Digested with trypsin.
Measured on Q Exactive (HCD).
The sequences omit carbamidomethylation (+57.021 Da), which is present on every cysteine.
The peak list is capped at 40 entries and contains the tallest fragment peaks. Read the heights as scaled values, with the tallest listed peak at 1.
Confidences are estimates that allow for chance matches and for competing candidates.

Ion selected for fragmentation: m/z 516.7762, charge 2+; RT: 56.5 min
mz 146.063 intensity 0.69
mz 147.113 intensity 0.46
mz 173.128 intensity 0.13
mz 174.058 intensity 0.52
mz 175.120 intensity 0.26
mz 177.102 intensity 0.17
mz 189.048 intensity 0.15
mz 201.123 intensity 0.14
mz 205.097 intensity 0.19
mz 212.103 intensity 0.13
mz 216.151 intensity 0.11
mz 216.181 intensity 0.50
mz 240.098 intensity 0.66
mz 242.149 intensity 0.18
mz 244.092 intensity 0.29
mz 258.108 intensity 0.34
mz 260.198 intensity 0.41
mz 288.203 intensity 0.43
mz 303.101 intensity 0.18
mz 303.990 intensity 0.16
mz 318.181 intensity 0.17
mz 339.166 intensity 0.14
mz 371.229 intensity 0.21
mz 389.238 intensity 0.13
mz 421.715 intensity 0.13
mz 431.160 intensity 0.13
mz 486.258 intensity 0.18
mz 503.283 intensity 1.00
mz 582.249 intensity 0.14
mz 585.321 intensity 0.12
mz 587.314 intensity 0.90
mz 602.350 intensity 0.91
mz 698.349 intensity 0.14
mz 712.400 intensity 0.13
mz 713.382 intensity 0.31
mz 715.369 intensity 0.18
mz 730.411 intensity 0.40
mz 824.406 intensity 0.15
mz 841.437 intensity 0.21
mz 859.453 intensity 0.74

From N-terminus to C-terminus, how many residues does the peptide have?
It has 9 residues.

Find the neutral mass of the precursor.
With 1.00728 as the proton mass, (m/z − 1.00728) × 2 = 1031.538 Da.

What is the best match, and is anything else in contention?
1. GFIQPSDLR 0.98

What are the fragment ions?
y5 = 587.314 | y2 = 288.203 | y1 = 175.120 | b2 = 205.097 | y6 = 715.369 | a2 = 177.102 | b3 = 318.181 | y6-NH3 = 698.349

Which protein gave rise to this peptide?
Zinc finger and SCAN domain containing 5B (LOC104968500, A0AAA9SGM4), residues 398 to 406 (shared; other genes: 4).

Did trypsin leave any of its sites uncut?
No, none.

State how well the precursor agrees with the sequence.
Expected m/z 516.7773; deviation -2.1 ppm.

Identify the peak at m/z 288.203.
mz=288.203; ion=y2; description=the last 2 residues (LR), charge 1+